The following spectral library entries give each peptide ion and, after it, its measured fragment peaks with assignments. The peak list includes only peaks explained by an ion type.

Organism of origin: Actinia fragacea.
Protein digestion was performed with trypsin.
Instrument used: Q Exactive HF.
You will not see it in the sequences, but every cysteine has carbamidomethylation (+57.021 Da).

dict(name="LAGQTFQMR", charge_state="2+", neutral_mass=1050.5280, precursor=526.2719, ions={
    101.071: (30, "Imm-Q"),
    120.081: (24, "Imm-F"),
    129.066: (14, "int AG"),
    157.133: (56, "a2"),
    175.118: (25, "y1"),
    185.128: (39, "b2"),
    186.086: (12, "int GQ"),
    231.112: (6, "int TF-H2O"),
    242.149: (7, "b3"),
    249.122: (8, "int TF"),
    306.159: (13, "y2"),
    396.694: (6, "y6-H2O^2"),
    417.191: (9, "y3-NH3"),
    434.216: (13, "y3"),
    581.283: (22, "y4"),
    682.331: (57, "y5"),
    810.390: (15, "y6"),
    849.400: (5, "y7-H2O"),
    850.382: (12, "y7-NH3"),
    867.410: (100, "y7"),
    921.421: (8, "y8-NH3"),
    938.444: (44, "y8")
})
Chance of being right: 99%

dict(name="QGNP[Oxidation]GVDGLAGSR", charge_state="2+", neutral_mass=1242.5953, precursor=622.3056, ions={
    101.071: (12, "a1"),
    145.060: (8, "int GS"),
    158.092: (4, "a2"),
    168.076: (13, "b2-H2O"),
    169.060: (10, "b2-NH3"),
    171.076: (8, "int P[Oxidation]G"),
    175.119: (8, "y1"),
    186.087: (22, "b2"),
    242.149: (8, "int GLA"),
    270.144: (4, "int P[Oxidation]GV"),
    282.119: (14, "b3-H2O"),
    283.103: (24, "b3-NH3"),
    300.129: (23, "b3"),
    319.172: (10, "y3"),
    385.170: (9, "int P[Oxidation]GVD"),
    390.209: (14, "y4"),
    396.150: (8, "b4-NH3"),
    453.171: (14, "b5-NH3"),
    463.738: (5, "y10-H2O^2"),
    472.742: (37, "y10^2"),
    560.313: (44, "y6"),
    613.298: (37, "p-H2O^2"),
    675.340: (46, "y7"),
    774.408: (17, "y8"),
    831.433: (18, "y9"),
    926.464: (4, "y10-H2O"),
    944.477: (100, "y10"),
    1058.520: (10, "y11"),
    1115.543: (9, "y12")
})
Chance of being right: 90%

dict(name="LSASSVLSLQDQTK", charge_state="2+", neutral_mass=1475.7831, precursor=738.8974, ions={
    129.102: (15, "y1-H2O"),
    147.112: (14, "y1"),
    173.128: (31, "a2"),
    183.112: (27, "b2-H2O"),
    201.123: (45, "b2"),
    228.098: (9, "int SAS-H2O"),
    246.108: (9, "int SAS"),
    254.149: (21, "b3-H2O"),
    341.182: (10, "b4-H2O"),
    359.192: (18, "b4"),
    491.243: (22, "y4"),
    527.281: (16, "b6-H2O"),
    619.302: (24, "y5"),
    732.386: (25, "y6"),
    819.418: (92, "y7"),
    932.501: (100, "y8"),
    1031.572: (30, "y9"),
    1118.604: (28, "y10"),
    1205.632: (27, "y11"),
    1276.670: (14, "y12")
})
Chance of being right: 99%

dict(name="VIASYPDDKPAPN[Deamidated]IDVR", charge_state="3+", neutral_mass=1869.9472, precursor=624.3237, ions={
    136.075: (31, "Imm-Y"),
    159.076: (4, "int AS"),
    175.119: (11, "y1"),
    185.164: (100, "a2"),
    213.086: (7, "int PD"),
    213.159: (44, "b2"),
    244.128: (9, "int DK"),
    272.160: (4, "int IAS"),
    274.187: (73, "y2"),
    284.196: (9, "b3"),
    328.113: (24, "int PDD"),
    353.216: (4, "b4-H2O"),
    456.207: (38, "int PDDK"),
    491.176: (4, "int YPDD"),
    502.296: (10, "y4"),
    505.784: (5, "y9^2"),
    669.336: (39, "y12^2"),
    714.376: (13, "y6"),
    750.865: (8, "y13^2"),
    751.369: (8, "y13^2 13C"),
    785.414: (6, "y7"),
    794.384: (7, "y14^2"),
    829.901: (23, "y15^2"),
    882.465: (92, "y8"),
    1010.559: (8, "y9"),
    1125.589: (4, "y10"),
    1240.611: (4, "y11"),
    1337.668: (12, "y12")
})
Chance of being right: 98%